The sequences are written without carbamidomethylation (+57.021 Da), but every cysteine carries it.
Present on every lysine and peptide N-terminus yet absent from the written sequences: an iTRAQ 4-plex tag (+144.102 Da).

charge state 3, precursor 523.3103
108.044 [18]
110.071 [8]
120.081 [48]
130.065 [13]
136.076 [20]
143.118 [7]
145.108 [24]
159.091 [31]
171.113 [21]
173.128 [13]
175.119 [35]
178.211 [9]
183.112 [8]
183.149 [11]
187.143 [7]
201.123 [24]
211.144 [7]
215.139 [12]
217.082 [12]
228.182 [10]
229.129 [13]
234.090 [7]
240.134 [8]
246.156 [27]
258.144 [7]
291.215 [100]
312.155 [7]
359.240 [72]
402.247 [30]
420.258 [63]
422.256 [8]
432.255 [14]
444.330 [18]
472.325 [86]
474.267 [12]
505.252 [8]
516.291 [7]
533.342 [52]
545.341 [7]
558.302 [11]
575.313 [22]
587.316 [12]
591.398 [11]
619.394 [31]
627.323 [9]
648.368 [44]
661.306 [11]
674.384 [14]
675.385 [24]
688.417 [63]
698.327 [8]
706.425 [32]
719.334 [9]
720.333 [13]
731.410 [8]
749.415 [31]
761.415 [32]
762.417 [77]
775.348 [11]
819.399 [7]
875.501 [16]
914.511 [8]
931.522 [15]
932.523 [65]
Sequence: TILFSLTDLEK
Est. probability: 0.99
Modifications: only the fixed ones; Elemental formula: C67[13C]6H122N14[15N]2O21; Calculated monoisotopic mass: 1566.9112 Da; Error: -1.4 ppm; Share of listed intensity explained: 57%; Cleavages seen: 10 of 10; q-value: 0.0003
Peak identities:
ion	m/z
y(1)	291.215
b(3)	472.325
b(2)	359.240
b(5)-H2O	688.417
y(2)	420.258
y(3)	533.342
imm. F	120.081
y(4)	648.368
b(5)	706.425
b(4)	619.394
y(5)	749.415
y(2)-H2O	402.247
b(1)	246.156
whole tag	145.108
internal-SL	201.123
a(3)	444.330
y(7)-H2O	931.522
internal-SL-CO	173.128
internal-LT	215.139
internal-TD	217.082
a(4)	591.398
internal-SL-H2O	183.112
y(5)-H2O	731.410
internal-LT-CO	187.143

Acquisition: This sample is of Mus musculus origin. Experimental condition: material: sperm; itraq mix: Cmtm4 knockout and wild type. The proteins underwent trypsin digestion. Source instrument: Q Exactive.